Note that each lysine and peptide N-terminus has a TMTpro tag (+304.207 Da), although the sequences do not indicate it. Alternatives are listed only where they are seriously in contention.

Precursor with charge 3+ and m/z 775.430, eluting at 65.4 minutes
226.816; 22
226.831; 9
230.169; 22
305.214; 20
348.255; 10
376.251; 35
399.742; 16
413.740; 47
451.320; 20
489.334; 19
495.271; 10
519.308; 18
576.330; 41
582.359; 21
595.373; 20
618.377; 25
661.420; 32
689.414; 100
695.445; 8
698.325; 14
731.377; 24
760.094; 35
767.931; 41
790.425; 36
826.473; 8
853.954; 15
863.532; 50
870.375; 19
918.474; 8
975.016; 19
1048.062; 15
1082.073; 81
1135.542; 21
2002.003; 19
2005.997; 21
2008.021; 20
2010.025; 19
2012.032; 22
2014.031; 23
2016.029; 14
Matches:
* ALEGDTS[+27.9949]EIGRPAIMK [50%]
* ALEGDT[+27.9949]SEIGRPAIMK [35%]
The doubt is over which residue is modified.
Precursor neutral mass: 2323.268 Da
Peak identities for the first candidate:
863.532,y5
767.931,y11++
790.425,b5
376.251,b1
618.377,b3
731.377,b11++
1135.542,b8
582.359,y2
595.373,y8++
305.214,intact tag
451.320,y1
975.016,y15++
489.334,b2
853.954,y13++
348.255,a1
918.474,y14++
695.445,y3

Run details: Enzyme used for proteolysis: trypsin. The experiment used Orbitrap Fusion Lumos as its mass spectrometer.